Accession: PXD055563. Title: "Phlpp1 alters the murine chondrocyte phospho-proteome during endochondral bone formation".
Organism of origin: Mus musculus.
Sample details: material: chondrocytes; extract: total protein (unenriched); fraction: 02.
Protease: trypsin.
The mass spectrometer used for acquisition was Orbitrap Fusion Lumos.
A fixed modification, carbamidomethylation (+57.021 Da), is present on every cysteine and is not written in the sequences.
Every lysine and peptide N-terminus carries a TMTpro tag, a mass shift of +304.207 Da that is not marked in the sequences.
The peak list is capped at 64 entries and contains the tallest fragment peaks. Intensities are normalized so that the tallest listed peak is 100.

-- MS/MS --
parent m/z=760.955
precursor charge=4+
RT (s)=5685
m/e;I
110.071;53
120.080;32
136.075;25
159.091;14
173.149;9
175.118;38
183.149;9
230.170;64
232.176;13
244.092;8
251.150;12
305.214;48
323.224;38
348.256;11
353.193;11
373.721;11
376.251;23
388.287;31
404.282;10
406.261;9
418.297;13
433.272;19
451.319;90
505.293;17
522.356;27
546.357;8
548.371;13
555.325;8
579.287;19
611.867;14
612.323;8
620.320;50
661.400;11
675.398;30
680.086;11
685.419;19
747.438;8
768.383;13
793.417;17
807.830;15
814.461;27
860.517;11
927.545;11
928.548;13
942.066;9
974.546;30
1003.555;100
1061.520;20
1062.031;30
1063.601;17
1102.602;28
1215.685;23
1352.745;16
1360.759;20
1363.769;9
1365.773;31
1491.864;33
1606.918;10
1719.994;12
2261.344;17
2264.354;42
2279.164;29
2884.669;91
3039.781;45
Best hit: AEN[+0.9840]GKLVINGKPITIFQER (prob. 0.99)
Modified residues: deamidation on N3 | Share of listed intensity explained: 28% | Residues whose order the peaks leave open: G4-K5, N9-K11, P12-I13, T14-I15, F16-E18
Fragment ions:
mz,ion
120.080,immonium F
175.118,y1
305.214,whole tag
348.256,a1
376.251,b1
505.293,b2
555.325,b5^2
579.287,y4
611.867,b6^2
620.320,b3
661.400,b7^2
680.086,b11^3
793.417,y6
807.830,y16^3
1003.555,y8
1606.918,y11
1719.994,y12